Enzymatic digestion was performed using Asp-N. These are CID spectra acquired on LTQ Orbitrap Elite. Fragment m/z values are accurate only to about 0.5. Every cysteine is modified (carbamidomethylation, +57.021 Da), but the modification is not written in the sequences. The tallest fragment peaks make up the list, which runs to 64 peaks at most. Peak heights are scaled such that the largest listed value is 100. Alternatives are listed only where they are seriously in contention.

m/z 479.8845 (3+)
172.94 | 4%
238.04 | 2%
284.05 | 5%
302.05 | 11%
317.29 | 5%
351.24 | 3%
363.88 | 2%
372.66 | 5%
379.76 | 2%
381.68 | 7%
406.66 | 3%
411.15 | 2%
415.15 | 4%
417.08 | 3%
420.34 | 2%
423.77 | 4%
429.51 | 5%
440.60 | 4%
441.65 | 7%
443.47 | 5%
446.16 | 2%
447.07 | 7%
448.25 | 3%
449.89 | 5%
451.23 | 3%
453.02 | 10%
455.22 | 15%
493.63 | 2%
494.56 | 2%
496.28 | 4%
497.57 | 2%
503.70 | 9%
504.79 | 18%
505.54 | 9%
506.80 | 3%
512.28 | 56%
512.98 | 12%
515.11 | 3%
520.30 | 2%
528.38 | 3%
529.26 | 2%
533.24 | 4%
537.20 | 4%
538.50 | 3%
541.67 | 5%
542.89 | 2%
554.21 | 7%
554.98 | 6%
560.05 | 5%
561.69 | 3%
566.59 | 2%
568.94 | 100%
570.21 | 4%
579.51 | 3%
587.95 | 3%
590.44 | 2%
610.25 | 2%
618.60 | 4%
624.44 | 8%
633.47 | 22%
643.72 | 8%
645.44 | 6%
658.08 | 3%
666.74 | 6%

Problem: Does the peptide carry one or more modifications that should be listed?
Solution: Nope.

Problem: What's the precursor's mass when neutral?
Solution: (m/z − 1.00728) × 3 = 1436.632 Da.

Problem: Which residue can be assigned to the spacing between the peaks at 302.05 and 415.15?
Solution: Difference 113.10, in line with leucine or isoleucine (L/I) (residue mass 113.08).

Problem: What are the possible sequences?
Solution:
1. DGELNFEHTYGR (high, 99%)

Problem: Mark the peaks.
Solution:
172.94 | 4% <?>
238.04 | 2% <?>
284.05 | 5% <?>
302.05 | 11% <b3>
317.29 | 5% <?>
351.24 | 3% <?>
363.88 | 2% <?>
372.66 | 5% <?>
379.76 | 2% <?>
381.68 | 7% <?>
406.66 | 3% <?>
411.15 | 2% <?>
415.15 | 4% <b4>
417.08 | 3% <?>
420.34 | 2% <?>
423.77 | 4% <?>
429.51 | 5% <?>
440.60 | 4% <?>
441.65 | 7% <?>
443.47 | 5% <?>
446.16 | 2% <?>
447.07 | 7% <?>
448.25 | 3% <?>
449.89 | 5% <?>
451.23 | 3% <?>
453.02 | 10% <?>
455.22 | 15% <y7++>
493.63 | 2% <?>
494.56 | 2% <?>
496.28 | 4% <y4>
497.57 | 2% <?>
503.70 | 9% <y8-NH3++ or y8-H2O++>
504.79 | 18% <?>
505.54 | 9% <?>
506.80 | 3% <?>
512.28 | 56% <y8++>
512.98 | 12% <?>
515.11 | 3% <?>
520.30 | 2% <?>
528.38 | 3% <?>
529.26 | 2% <?>
533.24 | 4% <?>
537.20 | 4% <?>
538.50 | 3% <?>
541.67 | 5% <?>
542.89 | 2% <?>
554.21 | 7% <?>
554.98 | 6% <?>
560.05 | 5% <?>
561.69 | 3% <?>
566.59 | 2% <?>
568.94 | 100% <y9++>
570.21 | 4% <?>
579.51 | 3% <?>
587.95 | 3% <?>
590.44 | 2% <?>
610.25 | 2% <?>
618.60 | 4% <?>
624.44 | 8% <?>
633.47 | 22% <y10++ or y5>
643.72 | 8% <?>
645.44 | 6% <?>
658.08 | 3% <?>
666.74 | 6% <?>

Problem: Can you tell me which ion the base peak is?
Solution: The ion observed at m/z 568.94 is y9++. It represents the last 9 residues (LNFEHTYGR), charge 2+.